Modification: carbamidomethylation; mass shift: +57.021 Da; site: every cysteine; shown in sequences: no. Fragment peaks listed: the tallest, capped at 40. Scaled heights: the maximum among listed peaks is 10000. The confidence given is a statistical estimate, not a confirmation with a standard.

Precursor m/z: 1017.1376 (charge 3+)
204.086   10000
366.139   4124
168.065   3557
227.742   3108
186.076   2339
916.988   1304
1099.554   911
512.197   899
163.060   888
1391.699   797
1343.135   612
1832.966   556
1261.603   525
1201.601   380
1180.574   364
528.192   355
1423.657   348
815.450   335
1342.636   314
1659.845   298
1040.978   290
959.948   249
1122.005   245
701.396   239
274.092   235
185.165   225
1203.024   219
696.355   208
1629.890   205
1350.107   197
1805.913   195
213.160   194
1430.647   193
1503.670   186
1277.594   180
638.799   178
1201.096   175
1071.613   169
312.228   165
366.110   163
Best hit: no reliable match

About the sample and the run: The proteins had been digested by trypsin. Fragmentation was done with HCD.